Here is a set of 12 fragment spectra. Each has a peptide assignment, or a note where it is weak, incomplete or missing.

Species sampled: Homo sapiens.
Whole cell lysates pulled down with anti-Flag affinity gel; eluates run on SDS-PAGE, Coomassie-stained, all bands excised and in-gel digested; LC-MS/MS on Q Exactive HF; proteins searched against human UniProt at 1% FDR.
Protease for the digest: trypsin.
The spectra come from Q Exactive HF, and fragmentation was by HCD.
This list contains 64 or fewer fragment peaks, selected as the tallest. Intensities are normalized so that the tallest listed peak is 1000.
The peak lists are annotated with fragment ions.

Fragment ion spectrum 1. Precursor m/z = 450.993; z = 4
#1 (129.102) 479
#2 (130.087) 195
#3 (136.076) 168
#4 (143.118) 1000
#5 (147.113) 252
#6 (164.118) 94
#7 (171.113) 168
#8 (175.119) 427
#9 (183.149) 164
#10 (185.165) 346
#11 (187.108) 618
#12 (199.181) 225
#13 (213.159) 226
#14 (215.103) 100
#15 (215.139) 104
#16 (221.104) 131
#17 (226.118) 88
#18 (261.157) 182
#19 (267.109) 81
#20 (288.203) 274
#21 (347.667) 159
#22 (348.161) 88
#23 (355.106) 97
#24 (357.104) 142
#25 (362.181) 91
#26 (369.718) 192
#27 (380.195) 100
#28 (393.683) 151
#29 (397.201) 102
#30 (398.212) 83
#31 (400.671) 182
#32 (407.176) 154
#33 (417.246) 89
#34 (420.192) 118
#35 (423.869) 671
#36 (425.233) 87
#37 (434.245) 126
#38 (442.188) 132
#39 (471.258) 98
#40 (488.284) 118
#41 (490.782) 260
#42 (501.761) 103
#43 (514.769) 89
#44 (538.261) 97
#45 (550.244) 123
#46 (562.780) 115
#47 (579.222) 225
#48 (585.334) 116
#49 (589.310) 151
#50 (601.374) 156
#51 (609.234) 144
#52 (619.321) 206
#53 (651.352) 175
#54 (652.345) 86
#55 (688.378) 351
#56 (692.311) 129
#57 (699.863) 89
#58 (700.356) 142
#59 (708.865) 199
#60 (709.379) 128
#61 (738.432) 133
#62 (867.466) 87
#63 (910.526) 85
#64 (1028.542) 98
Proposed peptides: no peptide assigned

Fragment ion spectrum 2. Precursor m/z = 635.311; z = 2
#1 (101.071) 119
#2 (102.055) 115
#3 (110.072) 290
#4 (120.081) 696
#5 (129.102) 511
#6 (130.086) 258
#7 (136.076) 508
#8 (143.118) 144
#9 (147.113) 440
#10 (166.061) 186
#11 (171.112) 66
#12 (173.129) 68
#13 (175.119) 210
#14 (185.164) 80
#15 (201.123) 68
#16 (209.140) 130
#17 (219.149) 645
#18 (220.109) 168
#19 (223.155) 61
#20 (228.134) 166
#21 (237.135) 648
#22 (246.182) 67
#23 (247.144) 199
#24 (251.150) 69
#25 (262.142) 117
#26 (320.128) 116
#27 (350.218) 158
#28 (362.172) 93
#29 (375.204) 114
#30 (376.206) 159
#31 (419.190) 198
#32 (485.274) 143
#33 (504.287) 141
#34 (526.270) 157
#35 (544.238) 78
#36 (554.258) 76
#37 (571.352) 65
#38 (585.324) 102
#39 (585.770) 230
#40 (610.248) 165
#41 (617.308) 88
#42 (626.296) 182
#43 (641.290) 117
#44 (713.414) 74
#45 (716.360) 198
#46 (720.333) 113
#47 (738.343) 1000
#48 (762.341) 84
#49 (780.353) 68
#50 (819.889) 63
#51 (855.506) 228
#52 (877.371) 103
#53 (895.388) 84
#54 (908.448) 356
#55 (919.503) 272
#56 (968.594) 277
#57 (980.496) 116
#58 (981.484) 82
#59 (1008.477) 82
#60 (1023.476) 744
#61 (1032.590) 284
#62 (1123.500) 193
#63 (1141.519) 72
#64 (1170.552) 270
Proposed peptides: not identified

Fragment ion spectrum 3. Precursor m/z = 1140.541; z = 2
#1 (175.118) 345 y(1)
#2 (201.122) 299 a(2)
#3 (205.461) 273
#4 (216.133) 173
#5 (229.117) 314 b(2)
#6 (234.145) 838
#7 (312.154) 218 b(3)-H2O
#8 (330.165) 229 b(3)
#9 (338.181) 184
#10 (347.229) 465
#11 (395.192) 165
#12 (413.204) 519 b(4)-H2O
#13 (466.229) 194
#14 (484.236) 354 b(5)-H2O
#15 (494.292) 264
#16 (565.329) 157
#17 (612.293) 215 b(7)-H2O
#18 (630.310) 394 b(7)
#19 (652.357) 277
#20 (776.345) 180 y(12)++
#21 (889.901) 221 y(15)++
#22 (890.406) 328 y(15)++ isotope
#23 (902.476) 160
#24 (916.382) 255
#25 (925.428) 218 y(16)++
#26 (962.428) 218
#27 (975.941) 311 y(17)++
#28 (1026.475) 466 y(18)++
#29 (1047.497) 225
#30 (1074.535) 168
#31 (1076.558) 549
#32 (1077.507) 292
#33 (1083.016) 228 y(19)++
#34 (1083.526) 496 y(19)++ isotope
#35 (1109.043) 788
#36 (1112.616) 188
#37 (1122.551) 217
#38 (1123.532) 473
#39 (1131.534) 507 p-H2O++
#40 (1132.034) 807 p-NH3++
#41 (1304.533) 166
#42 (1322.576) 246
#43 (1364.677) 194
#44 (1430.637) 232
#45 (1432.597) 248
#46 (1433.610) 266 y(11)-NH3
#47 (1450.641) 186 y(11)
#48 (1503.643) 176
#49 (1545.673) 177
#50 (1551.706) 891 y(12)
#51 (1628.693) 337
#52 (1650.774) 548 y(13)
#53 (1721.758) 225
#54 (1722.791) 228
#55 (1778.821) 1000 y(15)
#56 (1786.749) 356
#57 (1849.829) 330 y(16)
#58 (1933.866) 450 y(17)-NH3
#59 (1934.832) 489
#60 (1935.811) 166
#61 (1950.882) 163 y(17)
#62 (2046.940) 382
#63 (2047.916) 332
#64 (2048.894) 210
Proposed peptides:
1. DLTTAGAVTQ(+0.98)C(+57.02)YRDMGARHR (40%)
2. DLTTAGAVTQC(+57.02)YR(+0.98)DMGARHR (35%)
3. DLTTAGAVTQC(+57.02)YRDMGAR(+0.98)HR (5%)
4. another sequence or form (20%)
The site of the modification is ambiguous.

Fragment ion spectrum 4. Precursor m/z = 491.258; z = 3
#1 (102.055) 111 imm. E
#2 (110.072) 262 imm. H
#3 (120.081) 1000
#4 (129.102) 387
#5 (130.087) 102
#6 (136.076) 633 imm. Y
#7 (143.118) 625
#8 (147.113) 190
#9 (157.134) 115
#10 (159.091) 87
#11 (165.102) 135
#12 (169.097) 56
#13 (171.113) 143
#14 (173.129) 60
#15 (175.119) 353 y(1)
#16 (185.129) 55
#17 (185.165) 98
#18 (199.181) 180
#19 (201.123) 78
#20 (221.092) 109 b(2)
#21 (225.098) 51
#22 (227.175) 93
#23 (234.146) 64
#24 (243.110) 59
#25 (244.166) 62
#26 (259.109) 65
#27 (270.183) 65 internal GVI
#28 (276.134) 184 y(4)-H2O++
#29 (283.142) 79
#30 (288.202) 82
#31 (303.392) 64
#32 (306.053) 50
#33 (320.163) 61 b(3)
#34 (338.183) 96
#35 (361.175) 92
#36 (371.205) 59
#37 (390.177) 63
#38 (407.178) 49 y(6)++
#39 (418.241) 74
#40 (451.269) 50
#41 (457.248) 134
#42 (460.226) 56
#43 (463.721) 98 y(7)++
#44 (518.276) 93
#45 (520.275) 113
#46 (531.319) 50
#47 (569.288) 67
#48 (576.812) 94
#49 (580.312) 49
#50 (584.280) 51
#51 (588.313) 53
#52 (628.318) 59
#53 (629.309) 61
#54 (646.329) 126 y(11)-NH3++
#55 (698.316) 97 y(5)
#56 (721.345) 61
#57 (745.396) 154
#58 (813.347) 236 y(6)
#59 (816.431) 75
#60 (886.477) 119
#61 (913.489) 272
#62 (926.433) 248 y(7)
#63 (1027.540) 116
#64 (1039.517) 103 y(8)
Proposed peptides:
1. YGVIILDEAH(+57.02)ER (50%)
2. YGVIILDEAHE(+57.02)R (20%)
3. another sequence or form (30%)
The site of the modification is ambiguous.

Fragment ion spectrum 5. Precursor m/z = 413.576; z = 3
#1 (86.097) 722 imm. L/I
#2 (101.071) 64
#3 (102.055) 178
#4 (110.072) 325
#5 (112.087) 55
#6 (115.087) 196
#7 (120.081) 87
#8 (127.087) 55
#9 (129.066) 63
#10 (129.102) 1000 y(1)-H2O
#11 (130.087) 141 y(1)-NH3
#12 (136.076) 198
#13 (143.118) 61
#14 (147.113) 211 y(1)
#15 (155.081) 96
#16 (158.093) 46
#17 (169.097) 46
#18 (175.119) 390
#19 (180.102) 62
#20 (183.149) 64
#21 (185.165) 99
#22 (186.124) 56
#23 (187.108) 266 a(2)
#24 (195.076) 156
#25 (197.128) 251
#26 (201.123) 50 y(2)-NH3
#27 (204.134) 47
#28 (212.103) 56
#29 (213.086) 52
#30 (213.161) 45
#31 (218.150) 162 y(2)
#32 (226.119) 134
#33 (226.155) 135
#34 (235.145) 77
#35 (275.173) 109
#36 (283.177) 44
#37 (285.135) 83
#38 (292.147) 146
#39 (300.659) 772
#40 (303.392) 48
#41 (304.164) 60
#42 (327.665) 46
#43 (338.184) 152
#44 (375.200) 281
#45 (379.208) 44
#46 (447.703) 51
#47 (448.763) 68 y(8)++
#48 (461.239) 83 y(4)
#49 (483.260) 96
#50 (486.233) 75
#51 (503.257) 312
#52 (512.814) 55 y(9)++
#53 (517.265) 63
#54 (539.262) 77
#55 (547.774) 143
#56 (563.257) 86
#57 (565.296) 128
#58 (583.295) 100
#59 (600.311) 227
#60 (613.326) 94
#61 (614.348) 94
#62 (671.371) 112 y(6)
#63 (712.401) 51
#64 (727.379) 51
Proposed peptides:
1. DVKPKPIAD(+57.02)AK (65%)
2. another sequence or form (35%)

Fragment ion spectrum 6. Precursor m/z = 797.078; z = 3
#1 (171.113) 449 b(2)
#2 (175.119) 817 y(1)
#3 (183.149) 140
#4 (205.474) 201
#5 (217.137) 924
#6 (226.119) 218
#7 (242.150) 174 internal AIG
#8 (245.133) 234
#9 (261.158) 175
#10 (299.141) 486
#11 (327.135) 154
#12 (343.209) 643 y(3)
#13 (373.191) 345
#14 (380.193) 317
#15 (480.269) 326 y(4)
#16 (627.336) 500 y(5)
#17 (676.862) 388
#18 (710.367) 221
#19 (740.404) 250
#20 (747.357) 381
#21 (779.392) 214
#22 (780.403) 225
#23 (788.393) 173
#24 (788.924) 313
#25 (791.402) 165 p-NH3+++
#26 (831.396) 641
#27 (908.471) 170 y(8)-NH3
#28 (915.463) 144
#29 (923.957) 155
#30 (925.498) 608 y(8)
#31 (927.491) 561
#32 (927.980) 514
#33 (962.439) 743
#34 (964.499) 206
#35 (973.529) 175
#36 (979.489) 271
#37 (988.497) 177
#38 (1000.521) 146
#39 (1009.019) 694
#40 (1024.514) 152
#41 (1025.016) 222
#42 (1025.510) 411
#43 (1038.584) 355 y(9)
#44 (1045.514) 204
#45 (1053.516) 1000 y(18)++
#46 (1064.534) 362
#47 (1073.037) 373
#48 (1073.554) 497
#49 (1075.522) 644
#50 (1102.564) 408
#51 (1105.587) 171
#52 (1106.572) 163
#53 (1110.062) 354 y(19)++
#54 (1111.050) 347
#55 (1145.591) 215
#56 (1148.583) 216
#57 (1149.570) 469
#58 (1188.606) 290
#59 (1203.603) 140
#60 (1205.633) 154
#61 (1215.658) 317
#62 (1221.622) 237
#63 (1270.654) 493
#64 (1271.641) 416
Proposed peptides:
1. VAIGPCRM(+15.99)LQYCLQGLFHPAR (98%)
Protein: Splicing factor 3B subunit 1 (SF3B1, O75533) | Residues the ladder does not order: V1-A2, G4-C12, Q14-L16, P19-A20

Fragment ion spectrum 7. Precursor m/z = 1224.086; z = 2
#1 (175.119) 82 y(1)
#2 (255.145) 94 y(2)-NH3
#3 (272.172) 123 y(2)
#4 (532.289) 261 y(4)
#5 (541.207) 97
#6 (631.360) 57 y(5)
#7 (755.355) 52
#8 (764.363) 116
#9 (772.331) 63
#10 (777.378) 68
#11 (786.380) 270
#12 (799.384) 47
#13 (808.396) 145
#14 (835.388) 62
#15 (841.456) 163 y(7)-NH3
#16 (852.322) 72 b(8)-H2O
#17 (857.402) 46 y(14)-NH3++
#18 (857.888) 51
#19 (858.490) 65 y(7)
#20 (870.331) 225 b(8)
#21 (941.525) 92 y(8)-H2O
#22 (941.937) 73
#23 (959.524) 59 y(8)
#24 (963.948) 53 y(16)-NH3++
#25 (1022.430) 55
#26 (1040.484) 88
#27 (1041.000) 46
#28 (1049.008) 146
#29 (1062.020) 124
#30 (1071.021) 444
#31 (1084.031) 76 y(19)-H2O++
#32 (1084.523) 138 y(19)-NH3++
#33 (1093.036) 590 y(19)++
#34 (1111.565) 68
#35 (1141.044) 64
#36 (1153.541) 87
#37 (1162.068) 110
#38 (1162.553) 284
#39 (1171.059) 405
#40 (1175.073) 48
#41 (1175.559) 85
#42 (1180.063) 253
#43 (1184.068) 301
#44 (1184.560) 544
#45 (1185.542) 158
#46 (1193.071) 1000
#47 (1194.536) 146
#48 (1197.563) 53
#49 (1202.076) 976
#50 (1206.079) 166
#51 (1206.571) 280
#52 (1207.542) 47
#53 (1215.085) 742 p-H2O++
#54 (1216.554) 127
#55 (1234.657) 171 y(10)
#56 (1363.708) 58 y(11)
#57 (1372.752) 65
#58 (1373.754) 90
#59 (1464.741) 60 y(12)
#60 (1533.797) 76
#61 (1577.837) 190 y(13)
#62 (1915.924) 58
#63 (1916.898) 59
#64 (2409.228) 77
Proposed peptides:
1. FDGALNVDLTEFQTNLVPYPR with a calcium ion in place of two protons (+37.947 Da); the site is not settled (90%)

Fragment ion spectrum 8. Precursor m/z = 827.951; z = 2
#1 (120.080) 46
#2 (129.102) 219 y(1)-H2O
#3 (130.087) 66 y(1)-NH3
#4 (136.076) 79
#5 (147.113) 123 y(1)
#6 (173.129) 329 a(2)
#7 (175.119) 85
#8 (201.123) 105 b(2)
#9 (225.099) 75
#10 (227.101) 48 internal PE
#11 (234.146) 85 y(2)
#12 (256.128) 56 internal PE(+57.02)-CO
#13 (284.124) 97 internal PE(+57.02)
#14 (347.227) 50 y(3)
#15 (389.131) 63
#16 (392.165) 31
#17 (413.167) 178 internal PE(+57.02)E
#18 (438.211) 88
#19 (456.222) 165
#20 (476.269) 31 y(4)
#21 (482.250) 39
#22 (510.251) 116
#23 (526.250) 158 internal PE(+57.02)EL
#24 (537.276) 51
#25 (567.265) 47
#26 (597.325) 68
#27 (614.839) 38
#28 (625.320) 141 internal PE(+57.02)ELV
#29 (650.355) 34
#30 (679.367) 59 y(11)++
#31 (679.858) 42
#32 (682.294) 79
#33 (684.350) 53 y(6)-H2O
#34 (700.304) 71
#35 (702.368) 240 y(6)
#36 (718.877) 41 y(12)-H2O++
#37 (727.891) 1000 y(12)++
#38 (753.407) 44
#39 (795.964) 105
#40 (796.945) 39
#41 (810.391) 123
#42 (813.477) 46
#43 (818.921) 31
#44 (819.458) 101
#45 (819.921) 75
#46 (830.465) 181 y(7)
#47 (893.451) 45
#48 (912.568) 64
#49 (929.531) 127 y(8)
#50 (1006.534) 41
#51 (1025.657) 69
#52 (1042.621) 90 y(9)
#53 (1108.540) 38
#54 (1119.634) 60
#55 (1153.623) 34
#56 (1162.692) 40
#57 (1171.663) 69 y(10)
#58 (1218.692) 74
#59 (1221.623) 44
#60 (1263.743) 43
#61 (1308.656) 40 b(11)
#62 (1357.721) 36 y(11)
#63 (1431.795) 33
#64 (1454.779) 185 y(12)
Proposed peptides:
1. TVPE(+57.02)ELVKPEELSK (70%)
2. another sequence or form (30%)

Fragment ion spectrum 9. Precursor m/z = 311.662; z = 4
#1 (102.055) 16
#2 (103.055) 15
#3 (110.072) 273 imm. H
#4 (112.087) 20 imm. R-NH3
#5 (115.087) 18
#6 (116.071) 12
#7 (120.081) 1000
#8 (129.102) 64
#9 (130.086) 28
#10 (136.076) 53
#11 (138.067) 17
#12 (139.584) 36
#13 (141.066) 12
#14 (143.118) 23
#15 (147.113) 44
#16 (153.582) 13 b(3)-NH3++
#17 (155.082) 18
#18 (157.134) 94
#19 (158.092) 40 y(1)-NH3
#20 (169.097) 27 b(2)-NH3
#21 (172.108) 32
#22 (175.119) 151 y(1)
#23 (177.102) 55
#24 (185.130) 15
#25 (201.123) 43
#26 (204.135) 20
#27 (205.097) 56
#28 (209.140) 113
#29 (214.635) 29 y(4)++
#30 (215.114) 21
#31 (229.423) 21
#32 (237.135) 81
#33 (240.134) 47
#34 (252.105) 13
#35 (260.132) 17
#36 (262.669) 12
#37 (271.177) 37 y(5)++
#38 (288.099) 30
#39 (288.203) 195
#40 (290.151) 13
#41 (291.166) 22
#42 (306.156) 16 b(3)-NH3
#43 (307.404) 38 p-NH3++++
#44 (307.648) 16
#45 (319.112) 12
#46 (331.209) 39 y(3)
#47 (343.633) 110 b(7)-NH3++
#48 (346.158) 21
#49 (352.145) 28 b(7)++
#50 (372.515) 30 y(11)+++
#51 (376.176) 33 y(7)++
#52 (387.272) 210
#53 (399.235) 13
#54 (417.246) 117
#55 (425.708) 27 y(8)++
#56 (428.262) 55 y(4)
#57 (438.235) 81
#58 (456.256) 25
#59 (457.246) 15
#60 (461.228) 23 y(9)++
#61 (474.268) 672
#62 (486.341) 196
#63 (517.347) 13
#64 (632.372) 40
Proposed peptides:
1. KGHAVGDIPGVR with a calcium ion in place of two protons (+37.947 Da); the site is not settled (90%)
Protein: Small ribosomal subunit protein uS12 (RPS23, P62266)

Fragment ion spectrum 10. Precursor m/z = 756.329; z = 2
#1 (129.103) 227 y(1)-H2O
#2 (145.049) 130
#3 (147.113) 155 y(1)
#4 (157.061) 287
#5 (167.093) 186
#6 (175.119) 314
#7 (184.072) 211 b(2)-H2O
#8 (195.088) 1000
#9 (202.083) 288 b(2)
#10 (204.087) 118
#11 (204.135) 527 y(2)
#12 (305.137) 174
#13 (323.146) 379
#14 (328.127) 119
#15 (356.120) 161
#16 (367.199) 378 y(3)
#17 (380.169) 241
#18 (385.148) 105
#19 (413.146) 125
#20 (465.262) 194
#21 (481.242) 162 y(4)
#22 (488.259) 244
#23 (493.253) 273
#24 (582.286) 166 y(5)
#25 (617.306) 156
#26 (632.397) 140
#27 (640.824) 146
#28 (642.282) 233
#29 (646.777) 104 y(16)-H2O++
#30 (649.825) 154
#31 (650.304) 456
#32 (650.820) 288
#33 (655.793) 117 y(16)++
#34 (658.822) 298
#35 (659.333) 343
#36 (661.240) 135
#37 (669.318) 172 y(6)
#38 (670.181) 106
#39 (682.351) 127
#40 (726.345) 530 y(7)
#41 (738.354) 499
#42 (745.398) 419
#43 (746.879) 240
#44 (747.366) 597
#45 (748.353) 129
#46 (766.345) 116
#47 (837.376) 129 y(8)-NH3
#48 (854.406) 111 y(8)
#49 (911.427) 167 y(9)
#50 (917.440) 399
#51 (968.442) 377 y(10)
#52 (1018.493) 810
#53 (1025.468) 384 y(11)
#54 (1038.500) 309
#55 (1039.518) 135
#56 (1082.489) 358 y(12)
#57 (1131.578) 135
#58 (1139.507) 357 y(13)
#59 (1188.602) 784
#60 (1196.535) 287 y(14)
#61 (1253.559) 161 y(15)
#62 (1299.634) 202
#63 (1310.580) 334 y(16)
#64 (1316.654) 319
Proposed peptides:
1. (+57.02)-GSGGGGGGGGQGSTNYGK (35%)
2. another sequence or form (65%)

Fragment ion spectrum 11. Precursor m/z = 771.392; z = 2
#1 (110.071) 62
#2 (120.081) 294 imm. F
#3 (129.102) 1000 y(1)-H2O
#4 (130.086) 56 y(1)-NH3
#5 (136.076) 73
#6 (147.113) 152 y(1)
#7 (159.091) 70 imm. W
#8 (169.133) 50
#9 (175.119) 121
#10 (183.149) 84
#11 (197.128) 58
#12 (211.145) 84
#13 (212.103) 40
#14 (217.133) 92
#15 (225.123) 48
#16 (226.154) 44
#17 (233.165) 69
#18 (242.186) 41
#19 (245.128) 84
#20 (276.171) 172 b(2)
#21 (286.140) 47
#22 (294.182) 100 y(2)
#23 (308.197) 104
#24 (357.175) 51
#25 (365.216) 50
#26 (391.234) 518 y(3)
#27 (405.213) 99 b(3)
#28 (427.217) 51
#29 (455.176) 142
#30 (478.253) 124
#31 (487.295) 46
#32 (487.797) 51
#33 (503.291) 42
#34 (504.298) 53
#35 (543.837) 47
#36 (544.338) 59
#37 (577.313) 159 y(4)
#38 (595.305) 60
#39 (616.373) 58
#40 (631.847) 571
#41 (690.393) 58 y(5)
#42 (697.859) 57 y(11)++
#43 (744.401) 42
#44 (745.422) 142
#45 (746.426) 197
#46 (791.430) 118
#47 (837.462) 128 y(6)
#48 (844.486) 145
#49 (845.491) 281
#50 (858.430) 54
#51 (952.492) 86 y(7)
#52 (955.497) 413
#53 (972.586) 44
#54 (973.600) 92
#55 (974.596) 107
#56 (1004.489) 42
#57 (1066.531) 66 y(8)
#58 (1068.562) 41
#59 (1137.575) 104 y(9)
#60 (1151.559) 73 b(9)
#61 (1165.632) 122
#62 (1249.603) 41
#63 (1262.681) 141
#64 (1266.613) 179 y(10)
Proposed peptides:
1. FKEANN(+0.98)FLWPFK (95%)
Protein: Large ribosomal subunit protein uL30 (RPL7, P18124) | Residues the ladder does not order: none

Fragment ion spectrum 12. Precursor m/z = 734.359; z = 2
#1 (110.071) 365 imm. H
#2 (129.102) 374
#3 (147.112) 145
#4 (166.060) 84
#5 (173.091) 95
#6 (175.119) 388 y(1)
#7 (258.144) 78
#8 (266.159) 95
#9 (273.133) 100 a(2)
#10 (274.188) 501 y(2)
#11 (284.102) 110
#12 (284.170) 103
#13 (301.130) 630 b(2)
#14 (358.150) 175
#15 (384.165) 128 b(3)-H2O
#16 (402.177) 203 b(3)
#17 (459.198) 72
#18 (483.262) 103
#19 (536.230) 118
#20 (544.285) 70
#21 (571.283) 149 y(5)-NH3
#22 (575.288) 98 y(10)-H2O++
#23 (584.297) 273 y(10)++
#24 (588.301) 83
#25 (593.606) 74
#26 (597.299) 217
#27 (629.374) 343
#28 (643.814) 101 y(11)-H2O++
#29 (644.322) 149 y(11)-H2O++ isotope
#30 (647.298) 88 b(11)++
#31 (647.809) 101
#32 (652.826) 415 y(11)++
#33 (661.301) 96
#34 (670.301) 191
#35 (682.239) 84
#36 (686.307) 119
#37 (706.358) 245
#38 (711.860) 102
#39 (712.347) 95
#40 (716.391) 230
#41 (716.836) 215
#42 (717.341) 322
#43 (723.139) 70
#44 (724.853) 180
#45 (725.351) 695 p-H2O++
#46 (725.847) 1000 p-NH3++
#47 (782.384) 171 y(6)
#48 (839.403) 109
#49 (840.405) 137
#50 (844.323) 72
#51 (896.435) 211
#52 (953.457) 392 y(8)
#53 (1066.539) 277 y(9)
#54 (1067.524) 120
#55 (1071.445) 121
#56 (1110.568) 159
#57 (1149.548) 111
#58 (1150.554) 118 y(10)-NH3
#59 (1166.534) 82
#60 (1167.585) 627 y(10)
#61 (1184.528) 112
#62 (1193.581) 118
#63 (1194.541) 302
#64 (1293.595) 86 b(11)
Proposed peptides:
1. YHTINGH(+57.02)NAEVR (70%)
2. another sequence or form (30%)